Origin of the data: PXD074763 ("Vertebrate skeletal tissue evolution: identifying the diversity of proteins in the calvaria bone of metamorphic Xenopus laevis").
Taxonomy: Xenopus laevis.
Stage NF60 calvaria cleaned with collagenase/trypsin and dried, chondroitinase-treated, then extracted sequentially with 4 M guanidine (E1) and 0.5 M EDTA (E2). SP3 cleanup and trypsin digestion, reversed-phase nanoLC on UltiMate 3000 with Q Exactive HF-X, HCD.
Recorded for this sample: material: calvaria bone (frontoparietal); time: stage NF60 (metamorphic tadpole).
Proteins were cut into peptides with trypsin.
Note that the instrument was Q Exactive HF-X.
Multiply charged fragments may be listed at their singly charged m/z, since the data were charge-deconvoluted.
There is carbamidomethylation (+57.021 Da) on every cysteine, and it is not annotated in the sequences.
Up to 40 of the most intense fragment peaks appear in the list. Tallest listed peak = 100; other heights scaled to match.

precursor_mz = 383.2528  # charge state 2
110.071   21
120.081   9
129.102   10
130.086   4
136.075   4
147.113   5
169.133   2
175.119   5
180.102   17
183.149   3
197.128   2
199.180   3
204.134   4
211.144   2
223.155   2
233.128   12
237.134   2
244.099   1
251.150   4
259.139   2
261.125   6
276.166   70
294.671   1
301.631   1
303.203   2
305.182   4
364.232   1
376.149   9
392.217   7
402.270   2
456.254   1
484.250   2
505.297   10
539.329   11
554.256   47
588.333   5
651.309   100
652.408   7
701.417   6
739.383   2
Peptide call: ILHVGVK, medium
Neutral mass: 764.491 Da
Assignments: y1 (147.113), y3 (303.203), y4 (402.270), y5 (539.329), y6 (652.408), b3 (364.232), y1-H2O (129.102), y1-NH3 (130.086), a2 (199.180), Imm-H (110.071)